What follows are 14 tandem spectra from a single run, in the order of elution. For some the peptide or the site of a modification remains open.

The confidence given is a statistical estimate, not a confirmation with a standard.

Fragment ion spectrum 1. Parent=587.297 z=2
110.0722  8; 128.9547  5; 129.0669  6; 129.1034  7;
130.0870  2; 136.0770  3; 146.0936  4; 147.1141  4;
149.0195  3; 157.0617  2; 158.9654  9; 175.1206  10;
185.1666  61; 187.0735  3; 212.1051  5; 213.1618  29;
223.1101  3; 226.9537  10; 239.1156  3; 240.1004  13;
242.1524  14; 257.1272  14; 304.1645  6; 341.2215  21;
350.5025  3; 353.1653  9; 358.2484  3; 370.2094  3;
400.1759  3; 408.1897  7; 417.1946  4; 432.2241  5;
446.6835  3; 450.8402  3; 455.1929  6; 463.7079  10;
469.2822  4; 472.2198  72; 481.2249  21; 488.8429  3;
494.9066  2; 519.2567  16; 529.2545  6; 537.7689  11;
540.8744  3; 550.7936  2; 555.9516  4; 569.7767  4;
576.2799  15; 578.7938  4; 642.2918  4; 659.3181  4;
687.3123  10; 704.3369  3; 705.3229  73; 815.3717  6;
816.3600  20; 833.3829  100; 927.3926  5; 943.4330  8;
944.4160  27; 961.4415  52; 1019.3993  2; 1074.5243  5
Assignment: VLQQQ[Deamidated]GSQER 99%
From protein: Uncharacterized protein C11orf52 (C11orf52, Q96A22); Protein positions: 56-65; Taxon: Homo sapiens; Neutral mass: 1172.579 Da
Fragment ions: y1 175.1206; a2 185.1666; internal Q[Deamidated]G 187.0735; b2 213.1618; internal LQ 242.1524; internal QQ 257.1272; y2 304.1645; b3 341.2215; y6++ 353.1653; internal LQQ 370.2094; y7-H2O++ 408.1897; y7++ 417.1946; y3 432.2241; b4 469.2822; y8-H2O++ 472.2198; y8++ 481.2249; y4 519.2567; y9-NH3++ 529.2545; y9++ 537.7689; y5 576.2799; p-NH3++ 578.7938; y6-H2O 687.3123; y6 705.3229; y7-H2O 815.3717; y7-NH3 816.3600; y7 833.3829; y8-H2O 943.4330; y8-NH3 944.4160; y8 961.4415; y9 1074.5243

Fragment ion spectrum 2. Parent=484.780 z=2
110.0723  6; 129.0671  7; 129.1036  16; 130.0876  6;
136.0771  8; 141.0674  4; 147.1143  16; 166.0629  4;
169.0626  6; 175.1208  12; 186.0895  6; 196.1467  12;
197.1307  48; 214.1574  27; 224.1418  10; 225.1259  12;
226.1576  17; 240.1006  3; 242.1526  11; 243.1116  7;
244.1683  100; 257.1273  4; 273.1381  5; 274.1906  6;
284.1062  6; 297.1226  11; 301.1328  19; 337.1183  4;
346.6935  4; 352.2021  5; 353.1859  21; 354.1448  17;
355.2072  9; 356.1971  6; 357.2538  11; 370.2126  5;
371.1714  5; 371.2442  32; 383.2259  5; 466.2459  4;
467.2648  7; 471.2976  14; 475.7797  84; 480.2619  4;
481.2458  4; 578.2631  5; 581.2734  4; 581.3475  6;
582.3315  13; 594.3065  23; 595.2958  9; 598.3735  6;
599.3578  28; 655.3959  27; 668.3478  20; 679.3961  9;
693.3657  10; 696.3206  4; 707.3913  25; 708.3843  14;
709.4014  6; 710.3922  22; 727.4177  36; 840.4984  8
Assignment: QLQQNLPK 99%
From protein: Uncharacterized protein C11orf52 (C11orf52, Q96A22); Protein positions: 37-44; Taxon: Homo sapiens; Neutral mass: 967.545 Da
Fragment ions: y1-H2O 129.1036; y1-NH3 130.0876; y1 147.1143; a2 214.1574; b2-H2O 224.1418; b2-NH3 225.1259; y2-H2O 226.1576; b2 242.1526; internal QN 243.1116; y2 244.1683; internal QQ 257.1273; b3-H2O 352.2021; b3-NH3 353.1859; internal QNL 356.1971; y3 357.2538; b3 370.2126; internal QQN 371.1714; y4 471.2976; p-H2O++ 475.7797; b4-H2O 480.2619; b4-NH3 481.2458; y5-NH3 582.3315; b5-H2O 594.3065; b5-NH3 595.2958; y5 599.3578; b6-H2O 707.3913; y6-NH3 710.3922; y6 727.4177; y7 840.4984

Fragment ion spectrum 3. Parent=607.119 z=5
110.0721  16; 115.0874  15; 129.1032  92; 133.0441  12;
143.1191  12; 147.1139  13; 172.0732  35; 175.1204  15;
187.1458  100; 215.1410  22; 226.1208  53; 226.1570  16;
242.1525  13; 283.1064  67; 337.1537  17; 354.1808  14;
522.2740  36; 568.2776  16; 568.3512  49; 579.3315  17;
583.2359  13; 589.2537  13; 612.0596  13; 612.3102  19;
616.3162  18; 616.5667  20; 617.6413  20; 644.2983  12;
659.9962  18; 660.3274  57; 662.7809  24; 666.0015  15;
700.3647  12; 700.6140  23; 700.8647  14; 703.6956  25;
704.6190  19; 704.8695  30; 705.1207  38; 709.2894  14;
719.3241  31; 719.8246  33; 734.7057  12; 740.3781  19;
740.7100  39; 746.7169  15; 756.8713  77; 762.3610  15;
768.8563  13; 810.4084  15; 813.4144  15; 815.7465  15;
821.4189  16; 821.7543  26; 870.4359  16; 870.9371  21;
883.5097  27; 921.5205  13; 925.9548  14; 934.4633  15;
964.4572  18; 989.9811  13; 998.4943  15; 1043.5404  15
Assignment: TLKPQPQQLQQNLPKGHETTGHTYER with an M+2 precursor 99%
From protein: Uncharacterized protein C11orf52 (C11orf52, Q96A22); Protein positions: 30-55; Taxon: Homo sapiens; Neutral mass: 3030.559 Da (M+2 peak)
Fragment ions: immonium H 110.0721; y1 175.1204; a2 187.1458; b2 215.1410; internal QPQ 354.1808; y4 568.2776; b5 568.3512; y11++ 644.2983; y17+++ 666.0015; y18+++ 703.6956; y13++ 756.8713; y6 762.3610; y14++ 813.4144; y21+++ 821.4189; y21+++ 13C 821.7543; y15++ 870.4359; y15++ 13C 870.9371; b8 921.5205; y16-NH3++ 925.9548; y16++ 934.4633; y8 964.4572; y17-NH3++ 989.9811; y17++ 998.4943

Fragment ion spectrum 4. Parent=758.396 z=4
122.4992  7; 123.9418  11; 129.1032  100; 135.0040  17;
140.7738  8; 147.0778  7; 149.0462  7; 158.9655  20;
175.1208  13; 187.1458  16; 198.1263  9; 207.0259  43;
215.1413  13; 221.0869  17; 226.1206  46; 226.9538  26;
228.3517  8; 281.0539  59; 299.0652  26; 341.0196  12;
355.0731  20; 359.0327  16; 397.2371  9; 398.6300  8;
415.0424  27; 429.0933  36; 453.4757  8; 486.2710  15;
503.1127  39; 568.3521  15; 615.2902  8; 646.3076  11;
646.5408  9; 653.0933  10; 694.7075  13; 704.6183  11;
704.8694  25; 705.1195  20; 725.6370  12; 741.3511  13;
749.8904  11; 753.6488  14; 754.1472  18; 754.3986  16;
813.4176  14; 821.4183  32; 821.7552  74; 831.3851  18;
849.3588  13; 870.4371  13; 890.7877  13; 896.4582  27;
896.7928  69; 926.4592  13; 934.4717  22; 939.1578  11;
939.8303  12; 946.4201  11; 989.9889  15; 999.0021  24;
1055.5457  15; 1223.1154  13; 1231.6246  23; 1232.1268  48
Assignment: TLKPQPQQLQQNLPKGHETTGHTYER with an M+1 precursor 90%
From protein: Uncharacterized protein C11orf52 (C11orf52, Q96A22); Protein positions: 30-55; Taxon: Homo sapiens; Neutral mass: 3029.555 Da (M+1 peak)
Fragment ions: y1 175.1208; a2 187.1458; b2 215.1413; b7++ 397.2371; b5 568.3521; y24++++ 704.6183; y24++++ 13C 704.8694; y24++++ 13C2 705.1195; p-H2O++++ 753.6488; y14++ 813.4176; y21+++ 821.4183; y21+++ 13C 821.7552; y15++ 870.4371; y23+++ 896.4582; y23+++ 13C 896.7928; y16++ 934.4717; y24+++ 939.1578; y17-NH3++ 989.9889; y21-NH3++ 1223.1154; y21++ 1231.6246; y21++ 13C 1232.1268

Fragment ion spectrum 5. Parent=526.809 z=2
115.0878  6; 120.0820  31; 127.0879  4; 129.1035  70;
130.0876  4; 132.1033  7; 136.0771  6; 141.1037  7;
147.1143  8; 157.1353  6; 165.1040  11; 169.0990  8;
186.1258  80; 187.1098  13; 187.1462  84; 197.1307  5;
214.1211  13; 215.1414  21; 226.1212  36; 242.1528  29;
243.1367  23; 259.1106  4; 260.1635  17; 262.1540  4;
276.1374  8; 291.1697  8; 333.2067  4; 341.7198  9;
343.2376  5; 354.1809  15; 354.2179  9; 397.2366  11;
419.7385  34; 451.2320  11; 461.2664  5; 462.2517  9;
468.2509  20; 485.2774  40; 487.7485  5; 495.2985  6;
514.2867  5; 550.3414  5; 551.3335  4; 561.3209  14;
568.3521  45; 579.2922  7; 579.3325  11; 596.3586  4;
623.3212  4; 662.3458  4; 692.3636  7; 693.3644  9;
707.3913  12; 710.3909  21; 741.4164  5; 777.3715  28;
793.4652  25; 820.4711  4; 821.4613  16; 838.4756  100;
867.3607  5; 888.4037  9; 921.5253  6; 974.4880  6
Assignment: TLKPQPQQL 99%
From protein: Uncharacterized protein C11orf52 (C11orf52, Q96A22); Protein positions: 30-38; Taxon: Homo sapiens; Neutral mass: 1051.603 Da
Fragment ions: y1 132.1033; a2 187.1462; b2-H2O 197.1307; b2 215.1414; internal PQ 226.1212; y2-H2O 242.1528; y2-NH3 243.1367; y2 260.1635; b6++ 333.2067; b3 343.2376; internal QPQ 354.1809; internal KPQ 354.2179; b7++ 397.2366; internal PQPQ 451.2320; b8++ 461.2664; y4-NH3 468.2509; y4 485.2774; b5-H2O 550.3414; b5 568.3521; internal PQPQQ 579.2922; y6-NH3 693.3644; y6 710.3909; b7 793.4652; y7-NH3 821.4613; b8 921.5253

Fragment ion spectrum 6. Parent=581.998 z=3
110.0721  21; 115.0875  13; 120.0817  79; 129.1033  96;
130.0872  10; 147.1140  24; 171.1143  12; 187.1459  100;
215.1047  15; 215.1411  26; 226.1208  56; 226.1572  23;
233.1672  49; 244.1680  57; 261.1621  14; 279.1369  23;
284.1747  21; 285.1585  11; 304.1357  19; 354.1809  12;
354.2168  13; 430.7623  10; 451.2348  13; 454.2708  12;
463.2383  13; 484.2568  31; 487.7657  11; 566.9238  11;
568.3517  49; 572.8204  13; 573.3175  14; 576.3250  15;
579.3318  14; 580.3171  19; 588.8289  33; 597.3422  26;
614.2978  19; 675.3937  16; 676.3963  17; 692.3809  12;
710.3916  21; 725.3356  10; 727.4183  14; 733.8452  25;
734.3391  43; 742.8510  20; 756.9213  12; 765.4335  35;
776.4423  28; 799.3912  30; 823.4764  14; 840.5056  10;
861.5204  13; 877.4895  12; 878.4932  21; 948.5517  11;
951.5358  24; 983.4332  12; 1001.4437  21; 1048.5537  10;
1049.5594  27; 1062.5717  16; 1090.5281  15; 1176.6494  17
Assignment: TLKPQPQ[Ammonia-loss]QLQQNLPK 35% or TLKPQPQQLQQN[Ammonia-loss]LPK 25% or TLKPQPQQ[Ammonia-loss]LQQNLPK 10%
The fragments leave the site open.
Neutral mass: 1742.972 Da
Fragment ions (top candidate): y1-H2O 129.1033; y1-NH3 130.0872; y1 147.1140; a2 187.1459; b2 215.1411; y2-H2O 226.1572; y2 244.1680; internal KPQ 354.2168; y4-NH3 454.2708; internal LQQN 484.2568; b5 568.3517; p-NH3+++ 576.3250; y10-NH3++ 580.3171; y10++ 588.8289; y6-NH3 710.3916; y6 727.4183; y13-NH3++ 756.9213; y13++ 765.4335; b7 776.4423; y7-NH3 823.4764; y7 840.5056; y8-NH3 951.5358; y9-NH3 1062.5717; y10 1176.6494

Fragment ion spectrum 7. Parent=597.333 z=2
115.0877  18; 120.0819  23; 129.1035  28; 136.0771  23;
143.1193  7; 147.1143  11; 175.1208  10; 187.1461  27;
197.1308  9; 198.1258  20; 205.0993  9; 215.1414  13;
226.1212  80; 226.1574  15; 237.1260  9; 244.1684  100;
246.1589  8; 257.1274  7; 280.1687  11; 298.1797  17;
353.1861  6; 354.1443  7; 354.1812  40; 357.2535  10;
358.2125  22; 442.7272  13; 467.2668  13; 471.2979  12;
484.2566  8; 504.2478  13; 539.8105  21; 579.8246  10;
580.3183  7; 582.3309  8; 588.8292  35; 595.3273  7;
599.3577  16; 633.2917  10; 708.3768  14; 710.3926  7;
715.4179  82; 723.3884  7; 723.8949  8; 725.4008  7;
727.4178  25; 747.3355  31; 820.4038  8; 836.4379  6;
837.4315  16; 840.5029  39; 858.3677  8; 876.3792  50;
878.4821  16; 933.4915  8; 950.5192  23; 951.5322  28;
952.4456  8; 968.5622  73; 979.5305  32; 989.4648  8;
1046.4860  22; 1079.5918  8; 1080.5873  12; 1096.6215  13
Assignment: PQQLQQNLPK 99%
From protein: Uncharacterized protein C11orf52 (C11orf52, Q96A22); Protein positions: 35-44; Taxon: Homo sapiens; Neutral mass: 1192.651 Da
Fragment ions: y1-H2O 129.1035; y1 147.1143; a2 198.1258; b2 226.1212; y2-H2O 226.1574; y2 244.1684; internal QQ 257.1274; b3 354.1812; y3 357.2535; b4 467.2668; y4 471.2979; internal LQQN 484.2566; y5-NH3 582.3309; p-NH3++ 588.8292; b5 595.3273; y5 599.3577; y6-NH3 710.3926; b6 723.3884; y6 727.4178; b7-NH3 820.4038; b7 837.4315; y7 840.5029; b8-NH3 933.4915; b8 950.5192; y8-NH3 951.5322; y8 968.5622; y9-NH3 1079.5918; y9 1096.6215

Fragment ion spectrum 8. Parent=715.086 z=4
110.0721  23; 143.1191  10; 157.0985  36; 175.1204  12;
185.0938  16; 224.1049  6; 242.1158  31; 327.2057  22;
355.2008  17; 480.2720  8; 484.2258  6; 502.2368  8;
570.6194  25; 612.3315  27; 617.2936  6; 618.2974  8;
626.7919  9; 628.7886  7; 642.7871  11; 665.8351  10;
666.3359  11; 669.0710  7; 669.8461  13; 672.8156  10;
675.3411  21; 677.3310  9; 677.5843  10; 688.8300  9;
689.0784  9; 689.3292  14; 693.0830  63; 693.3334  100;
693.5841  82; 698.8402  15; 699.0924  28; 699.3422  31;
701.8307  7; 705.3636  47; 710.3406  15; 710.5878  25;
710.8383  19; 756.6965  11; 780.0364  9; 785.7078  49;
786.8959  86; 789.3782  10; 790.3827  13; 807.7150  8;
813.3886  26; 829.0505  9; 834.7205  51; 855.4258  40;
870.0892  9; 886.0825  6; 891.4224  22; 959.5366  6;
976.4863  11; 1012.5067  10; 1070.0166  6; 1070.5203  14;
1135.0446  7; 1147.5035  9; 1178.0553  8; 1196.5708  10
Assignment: SPGLM[Oxidation]SEDSNLHYADIQVC[Carbamidomethyl]SRPHAR with an M+1 precursor 99%
From protein: Uncharacterized protein C11orf52 (C11orf52, Q96A22); Protein positions: 66-90; Taxon: Homo sapiens; Neutral mass: 2856.315 Da (M+1 peak)
Fragment ions: immonium H 110.0721; a2 157.0985; y1 175.1204; b2 185.0938; b3-H2O 224.1049; b3 242.1158; a4 327.2057; b4 355.2008; y4 480.2720; b5-H2O 484.2258; b5 502.2368; y14+++ 570.6194; y10++ 612.3315; b12++ 642.7871; y11++ 669.8461; y17+++ 675.3411; y24++++ 693.0830; y24++++ 13C 693.3334; y24++++ 13C2 693.5841; p-CH4SO++++ 698.8402; p-CH4SO++++ 13C 699.0924; p-CH4SO++++ 13C2 699.3422; y12++ 705.3636; p-H2O++++ 710.3406; p-NH3++++ 710.5878; p-NH3++++ 13C 710.8383; y19+++ 756.6965; y20+++ 785.7078; y13++ 786.8959; y21+++ 834.7205; y14++ 855.4258; y23+++ 891.4224; y17++ 1012.5067; y18++ 1070.0166; y18++ 13C 1070.5203; b11 1147.5035; y20++ 1178.0553

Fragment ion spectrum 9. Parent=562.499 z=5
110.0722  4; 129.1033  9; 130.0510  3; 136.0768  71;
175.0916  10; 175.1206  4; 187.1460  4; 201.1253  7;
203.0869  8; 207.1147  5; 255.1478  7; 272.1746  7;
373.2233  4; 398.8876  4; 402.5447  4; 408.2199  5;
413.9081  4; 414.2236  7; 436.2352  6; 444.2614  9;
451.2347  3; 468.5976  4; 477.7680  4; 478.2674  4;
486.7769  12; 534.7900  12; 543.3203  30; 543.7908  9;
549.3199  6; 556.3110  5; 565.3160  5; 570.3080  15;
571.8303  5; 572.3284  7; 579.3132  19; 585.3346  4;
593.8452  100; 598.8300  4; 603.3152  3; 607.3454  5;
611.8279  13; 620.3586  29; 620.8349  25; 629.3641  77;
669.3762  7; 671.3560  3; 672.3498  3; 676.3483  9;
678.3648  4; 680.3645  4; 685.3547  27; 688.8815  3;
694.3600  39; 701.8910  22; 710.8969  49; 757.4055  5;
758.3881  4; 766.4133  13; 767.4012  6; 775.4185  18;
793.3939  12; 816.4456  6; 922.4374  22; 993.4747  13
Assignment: EVKHVHLENATEYATLRFPQATPR with an M+1 precursor 99%
From protein: Uncharacterized protein C11orf52 (C11orf52, Q96A22); Protein positions: 91-114; Taxon: Homo sapiens; Neutral mass: 2807.459 Da (M+1 peak)
Fragment ions: immonium H 110.0722; immonium Y 136.0768; y1 175.1206; a2 201.1253; y2-NH3 255.1478; y2 272.1746; y3 373.2233; y4 444.2614; b8-H2O++ 477.7680; y8-NH3++ 478.2674; y8++ 486.7769; b9-H2O++ 534.7900; y9++ 543.3203; b9++ 543.7908; b10-H2O++ 570.3080; b10++ 579.3132; y10-NH3++ 585.3346; y10++ 593.8452; y11-H2O++ 620.3586; b11-H2O++ 620.8349; y11++ 629.3641; y6 669.3762; b12-H2O++ 685.3547; b12++ 694.3600; y12-H2O++ 701.8910; y12++ 710.8969; y13-H2O++ 766.4133; y13++ 775.4185; y7 816.4456

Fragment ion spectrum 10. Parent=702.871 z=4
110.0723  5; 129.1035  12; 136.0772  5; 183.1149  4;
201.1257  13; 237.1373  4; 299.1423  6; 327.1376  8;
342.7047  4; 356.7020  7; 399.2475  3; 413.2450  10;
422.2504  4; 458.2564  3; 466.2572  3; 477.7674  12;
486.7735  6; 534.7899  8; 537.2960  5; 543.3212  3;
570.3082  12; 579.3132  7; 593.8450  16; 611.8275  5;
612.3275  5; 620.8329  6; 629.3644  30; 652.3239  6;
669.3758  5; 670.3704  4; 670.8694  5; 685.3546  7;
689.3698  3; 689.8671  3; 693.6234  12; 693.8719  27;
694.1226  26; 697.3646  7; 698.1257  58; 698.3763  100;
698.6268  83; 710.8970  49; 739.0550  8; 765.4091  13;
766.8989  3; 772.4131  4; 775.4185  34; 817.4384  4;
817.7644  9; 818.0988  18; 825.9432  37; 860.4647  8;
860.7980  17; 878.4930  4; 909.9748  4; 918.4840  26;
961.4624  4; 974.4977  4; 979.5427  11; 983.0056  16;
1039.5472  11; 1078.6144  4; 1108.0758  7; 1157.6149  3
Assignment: EVKHVHLENATEYATLRFPQATPR with an M+1 precursor 99%
From protein: Uncharacterized protein C11orf52 (C11orf52, Q96A22); Protein positions: 91-114; Taxon: Homo sapiens; Neutral mass: 2807.455 Da (M+1 peak)
Fragment ions: immonium H 110.0723; immonium Y 136.0772; a2 201.1257; internal HV 237.1373; b6-H2O++ 356.7020; b7-H2O++ 413.2450; b7++ 422.2504; b8-H2O++ 477.7674; b8++ 486.7735; b9-H2O++ 534.7899; y9++ 543.3212; b10-H2O++ 570.3082; b10++ 579.3132; y10++ 593.8450; b11-H2O++ 620.8329; y11++ 629.3644; y6 669.3758; y23++++ 670.3704; b12-H2O++ 685.3546; p-H2O++++ 698.1257; p-NH3++++ 698.3763; p-NH3++++ 13C 698.6268; y12++ 710.8970; y19+++ 739.0550; y13-NH3++ 766.8989; y13++ 775.4185; y21+++ 817.7644; y21+++ 13C 818.0988; y14++ 825.9432; y22+++ 860.4647; y22+++ 13C 860.7980; y16-NH3++ 909.9748; b16++ 918.4840; y17-NH3++ 974.4977; y17++ 983.0056; y18++ 1039.5472; y19++ 1108.0758; b10 1157.6149

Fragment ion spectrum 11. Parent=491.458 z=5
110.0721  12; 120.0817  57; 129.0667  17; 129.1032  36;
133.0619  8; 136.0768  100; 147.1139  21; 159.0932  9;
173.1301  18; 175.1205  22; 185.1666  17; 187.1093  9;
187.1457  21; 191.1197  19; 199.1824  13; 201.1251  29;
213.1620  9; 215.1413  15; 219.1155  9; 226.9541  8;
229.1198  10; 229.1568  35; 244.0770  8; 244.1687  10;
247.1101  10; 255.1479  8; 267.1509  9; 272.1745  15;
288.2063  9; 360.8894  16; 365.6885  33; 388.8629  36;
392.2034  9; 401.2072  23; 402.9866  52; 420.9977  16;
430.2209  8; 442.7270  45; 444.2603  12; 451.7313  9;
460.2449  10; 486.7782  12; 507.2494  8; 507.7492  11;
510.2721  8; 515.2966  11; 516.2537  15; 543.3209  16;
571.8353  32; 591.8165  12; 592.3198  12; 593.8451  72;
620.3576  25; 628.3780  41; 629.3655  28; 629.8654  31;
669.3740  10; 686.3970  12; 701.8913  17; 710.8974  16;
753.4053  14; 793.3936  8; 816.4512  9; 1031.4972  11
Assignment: HVHLENATEYATLRFPQATPR with an M+2 precursor 99%
From protein: Uncharacterized protein C11orf52 (C11orf52, Q96A22); Protein positions: 94-114; Taxon: Homo sapiens; Neutral mass: 2452.254 Da (M+2 peak)
Fragment ions: immonium H 110.0721; immonium F 120.0817; immonium Y 136.0768; y1 175.1205; internal TL-CO 187.1457; internal TL 215.1413; y2-NH3 255.1479; y2 272.1745; b6++ 365.6885; b7-H2O++ 392.2034; b7++ 401.2072; b8-H2O++ 442.7270; y4 444.2603; b8++ 451.7313; y8++ 486.7782; b9-H2O++ 507.2494; b9-H2O++ 13C 507.7492; b9++ 516.2537; y9++ 543.3209; y10++ 593.8451; y11-H2O++ 620.3576; y11++ 629.3655; y11++ 13C 629.8654; y6 669.3740; y12-H2O++ 701.8913; y12++ 710.8974; y7 816.4512; b9 1031.4972

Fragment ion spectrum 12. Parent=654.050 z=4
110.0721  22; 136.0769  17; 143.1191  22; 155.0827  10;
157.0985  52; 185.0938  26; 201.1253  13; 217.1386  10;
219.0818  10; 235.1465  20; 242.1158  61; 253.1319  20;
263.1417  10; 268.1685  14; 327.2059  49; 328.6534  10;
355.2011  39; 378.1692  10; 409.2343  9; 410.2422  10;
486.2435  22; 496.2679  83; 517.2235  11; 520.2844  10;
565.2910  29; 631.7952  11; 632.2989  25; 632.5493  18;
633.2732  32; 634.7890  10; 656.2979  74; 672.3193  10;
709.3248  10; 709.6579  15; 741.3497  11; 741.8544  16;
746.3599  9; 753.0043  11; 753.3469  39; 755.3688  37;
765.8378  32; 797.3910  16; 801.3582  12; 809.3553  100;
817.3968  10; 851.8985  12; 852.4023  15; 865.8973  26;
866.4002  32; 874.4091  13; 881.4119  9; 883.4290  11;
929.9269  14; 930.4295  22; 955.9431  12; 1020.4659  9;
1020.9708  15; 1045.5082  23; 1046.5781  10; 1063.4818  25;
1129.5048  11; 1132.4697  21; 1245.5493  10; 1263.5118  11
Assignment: SPGLMSEDSNLHYADIQVC[Carbamidomethyl]SRPH 99%
From protein: Uncharacterized protein C11orf52 (C11orf52, Q96A22); Protein positions: 66-88; Taxon: Homo sapiens; Neutral mass: 2612.171 Da
Fragment ions: immonium H 110.0721; immonium Y 136.0769; internal PG 155.0827; a2 157.0985; b2 185.0938; internal MS 219.0818; b3 242.1158; y2 253.1319; internal PGL 268.1685; a4 327.2059; y5++ 328.6534; b4 355.2011; y3 409.2343; b5 486.2435; y4 496.2679; y22++++ 632.2989; y22++++ 13C 632.5493; b12++ 634.7890; y5 656.2979; y12++ 741.8544; y6 755.3688; b15++ 809.3553; b16++ 865.8973; y7-NH3 866.4002; y7 883.4290; b17++ 929.9269; b17++ 13C 930.4295; y17++ 1020.9708

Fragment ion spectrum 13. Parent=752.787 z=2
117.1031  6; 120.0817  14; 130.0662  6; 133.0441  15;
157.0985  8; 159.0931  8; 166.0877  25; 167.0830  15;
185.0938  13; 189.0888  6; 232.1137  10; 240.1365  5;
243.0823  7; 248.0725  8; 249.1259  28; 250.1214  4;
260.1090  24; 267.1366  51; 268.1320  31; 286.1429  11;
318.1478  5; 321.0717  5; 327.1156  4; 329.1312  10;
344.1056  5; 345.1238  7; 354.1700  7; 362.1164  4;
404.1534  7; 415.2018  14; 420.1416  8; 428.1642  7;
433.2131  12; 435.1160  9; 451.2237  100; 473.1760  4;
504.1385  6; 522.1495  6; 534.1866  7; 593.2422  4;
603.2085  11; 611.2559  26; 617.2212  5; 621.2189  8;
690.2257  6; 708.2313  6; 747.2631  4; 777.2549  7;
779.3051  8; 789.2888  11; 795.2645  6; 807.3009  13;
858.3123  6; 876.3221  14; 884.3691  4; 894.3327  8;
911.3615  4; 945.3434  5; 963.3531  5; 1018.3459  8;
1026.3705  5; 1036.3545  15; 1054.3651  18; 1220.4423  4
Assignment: VC[Carbamidomethyl]C[Carbamidomethyl]GGSWSC[Carbamidomethyl]PSTF 99%
From protein: Uncharacterized protein C11orf52 (C11orf52, Q96A22); Protein positions: 5-17; Taxon: Homo sapiens; Neutral mass: 1503.559 Da
Fragment ions: immonium F 120.0817; immonium C(cam) 133.0441; internal PS-CO 157.0985; immonium W 159.0931; y1 166.0877; internal PS-H2O 167.0830; internal PS 185.0938; internal ST 189.0888; a2 232.1137; internal SC[Carbamidomethyl] 248.0725; y2-H2O 249.1259; b2 260.1090; y2 267.1366; internal PST-H2O 268.1320; internal PST 286.1429; internal C[Carbamidomethyl]C[Carbamidomethyl] 321.0717; internal SC[Carbamidomethyl]P-H2O 327.1156; internal SC[Carbamidomethyl]P 345.1238; y3 354.1700; internal C[Carbamidomethyl]GGS 362.1164; b3 420.1416; y4-H2O 433.2131; internal C[Carbamidomethyl]C[Carbamidomethyl]GG 435.1160; y4 451.2237; b5 534.1866; y5-H2O 593.2422; b6-H2O 603.2085; y5 611.2559; b6 621.2189; a7 779.3051; b7-H2O 789.2888; b7 807.3009; b8-H2O 876.3221; y7 884.3691; b8 894.3327; a9 1026.3705; b9-H2O 1036.3545; b9 1054.3651; b11-H2O 1220.4423

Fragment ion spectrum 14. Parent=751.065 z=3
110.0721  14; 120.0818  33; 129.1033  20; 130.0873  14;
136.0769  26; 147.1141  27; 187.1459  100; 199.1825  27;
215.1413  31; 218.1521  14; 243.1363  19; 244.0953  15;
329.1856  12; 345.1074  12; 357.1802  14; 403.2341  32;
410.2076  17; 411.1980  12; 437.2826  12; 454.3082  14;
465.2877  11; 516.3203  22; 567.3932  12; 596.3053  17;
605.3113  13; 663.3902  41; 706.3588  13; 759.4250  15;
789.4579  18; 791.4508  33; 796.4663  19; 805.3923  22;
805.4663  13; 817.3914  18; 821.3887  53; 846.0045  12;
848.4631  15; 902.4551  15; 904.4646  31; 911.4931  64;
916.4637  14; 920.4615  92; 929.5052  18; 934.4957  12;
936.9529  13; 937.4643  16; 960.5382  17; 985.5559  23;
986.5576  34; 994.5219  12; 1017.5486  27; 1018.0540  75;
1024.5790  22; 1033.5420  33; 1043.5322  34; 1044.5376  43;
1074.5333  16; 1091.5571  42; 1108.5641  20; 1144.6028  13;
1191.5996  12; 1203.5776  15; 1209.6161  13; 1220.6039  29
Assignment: no reliable match
Neutral mass: 2250.173 Da

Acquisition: The sample was sourced from Homo sapiens. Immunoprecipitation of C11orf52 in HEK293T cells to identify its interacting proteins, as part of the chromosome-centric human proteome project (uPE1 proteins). Immunoprecipitation from HEK293T cells, digested peptides analyzed on Orbitrap Fusion Lumos with Easy nLC, C18 50 cm column, 90 min gradient, HCD fragmentation. Sample conditions: strain: HEK293T; material: cells. Protease used: trypsin. Instrument used: Orbitrap Fusion Lumos.